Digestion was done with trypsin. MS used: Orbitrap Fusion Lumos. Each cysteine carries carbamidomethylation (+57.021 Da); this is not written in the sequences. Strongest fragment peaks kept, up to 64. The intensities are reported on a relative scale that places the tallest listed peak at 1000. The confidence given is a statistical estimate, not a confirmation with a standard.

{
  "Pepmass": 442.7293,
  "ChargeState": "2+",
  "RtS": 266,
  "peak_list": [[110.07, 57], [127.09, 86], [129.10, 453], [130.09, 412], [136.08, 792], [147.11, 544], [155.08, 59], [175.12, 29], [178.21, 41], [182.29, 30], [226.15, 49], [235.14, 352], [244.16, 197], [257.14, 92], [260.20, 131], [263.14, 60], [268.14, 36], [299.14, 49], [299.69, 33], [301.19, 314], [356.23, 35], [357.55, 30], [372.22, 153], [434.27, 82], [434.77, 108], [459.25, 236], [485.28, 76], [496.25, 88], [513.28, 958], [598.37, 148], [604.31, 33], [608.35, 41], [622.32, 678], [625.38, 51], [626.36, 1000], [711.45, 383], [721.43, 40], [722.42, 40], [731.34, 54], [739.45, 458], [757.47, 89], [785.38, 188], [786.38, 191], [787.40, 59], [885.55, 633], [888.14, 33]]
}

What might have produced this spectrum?
VYYSAGPK (prob. 0.99)

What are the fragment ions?
int. GP-CO = 127.09, y(1)-H2O = 129.10, y(1)-NH3 = 130.09, Y immonium = 136.08, y(1) = 147.11, int. GP = 155.08, y(2)-H2O = 226.15, a(2) = 235.14, y(2) = 244.16, b(2) = 263.14, y(3) = 301.19, y(4) = 372.22, y(5) = 459.25, y(6)-H2O = 604.31, y(6) = 622.32, y(7) = 785.38, y(7) M+1 = 786.38

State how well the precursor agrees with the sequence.
By calculation the m/z is 442.7293, which means an error of +0.1 ppm.

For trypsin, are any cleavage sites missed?
There are none.

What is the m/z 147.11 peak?
The ion y(1) gives the peak at m/z 147.11; it corresponds to the last residue (K), charge 1+.